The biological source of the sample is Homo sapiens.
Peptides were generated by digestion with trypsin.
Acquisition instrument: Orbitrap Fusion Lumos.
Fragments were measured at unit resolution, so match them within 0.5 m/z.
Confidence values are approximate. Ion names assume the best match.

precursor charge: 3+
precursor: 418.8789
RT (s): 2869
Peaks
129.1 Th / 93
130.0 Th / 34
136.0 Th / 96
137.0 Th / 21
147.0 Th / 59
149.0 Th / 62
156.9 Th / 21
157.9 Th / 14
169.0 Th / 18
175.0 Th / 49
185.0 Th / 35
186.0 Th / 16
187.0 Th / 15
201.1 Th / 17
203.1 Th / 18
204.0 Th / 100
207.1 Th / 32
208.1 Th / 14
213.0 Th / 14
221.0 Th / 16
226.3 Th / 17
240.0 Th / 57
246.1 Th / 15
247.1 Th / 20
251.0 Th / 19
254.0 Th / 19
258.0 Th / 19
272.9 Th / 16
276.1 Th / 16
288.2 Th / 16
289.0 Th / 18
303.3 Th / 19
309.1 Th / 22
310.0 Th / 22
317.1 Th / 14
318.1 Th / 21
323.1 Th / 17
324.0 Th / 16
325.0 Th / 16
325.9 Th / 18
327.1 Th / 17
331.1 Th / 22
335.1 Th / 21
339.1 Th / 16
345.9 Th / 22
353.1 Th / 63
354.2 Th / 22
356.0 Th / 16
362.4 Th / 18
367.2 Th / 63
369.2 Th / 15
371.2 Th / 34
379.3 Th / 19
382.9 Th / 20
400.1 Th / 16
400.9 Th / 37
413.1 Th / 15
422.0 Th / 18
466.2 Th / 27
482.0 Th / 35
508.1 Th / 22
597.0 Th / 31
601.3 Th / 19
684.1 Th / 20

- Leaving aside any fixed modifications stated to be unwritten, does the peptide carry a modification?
  No.

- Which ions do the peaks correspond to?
  y_1-H2O 129.1
imm(Y) 136.0
y_1 147.0
y_2 204.0
b_2-H2O 240.0
b_2 258.0
y_3 367.2
b_3 371.2
b_4-H2O 466.2
y_4 482.0
y_5 597.0
y_6 684.1

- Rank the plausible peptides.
  * EKILSSDDYGK, secure, 99%